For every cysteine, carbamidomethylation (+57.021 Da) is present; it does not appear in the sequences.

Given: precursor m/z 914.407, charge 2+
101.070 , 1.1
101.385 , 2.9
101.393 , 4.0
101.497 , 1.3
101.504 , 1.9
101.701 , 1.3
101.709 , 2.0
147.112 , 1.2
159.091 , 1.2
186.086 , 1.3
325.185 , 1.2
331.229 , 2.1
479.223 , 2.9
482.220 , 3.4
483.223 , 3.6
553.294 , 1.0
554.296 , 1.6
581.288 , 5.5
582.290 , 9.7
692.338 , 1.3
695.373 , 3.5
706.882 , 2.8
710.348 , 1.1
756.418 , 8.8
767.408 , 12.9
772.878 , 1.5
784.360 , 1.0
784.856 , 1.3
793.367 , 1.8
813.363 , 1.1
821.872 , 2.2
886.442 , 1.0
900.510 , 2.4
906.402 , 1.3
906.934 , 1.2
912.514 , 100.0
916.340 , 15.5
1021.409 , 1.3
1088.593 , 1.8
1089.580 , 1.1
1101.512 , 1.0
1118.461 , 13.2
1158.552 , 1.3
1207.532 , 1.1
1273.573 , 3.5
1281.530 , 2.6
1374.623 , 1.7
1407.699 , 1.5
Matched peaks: y9 = 1021.409 | y10 +P = 1118.461 | y11 +Y = 1281.530 | b6 = 710.348 | b6-H2O = 692.338 | Imm-Q = 101.070
What it could be:
1) LGQTFYPGPGCDSLCR | tentative, 60%

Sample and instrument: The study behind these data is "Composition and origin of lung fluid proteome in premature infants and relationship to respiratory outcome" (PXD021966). Sample: Homo sapiens. Protein digestion was performed with trypsin. Instrument: Q Exactive; fragmentation: HCD.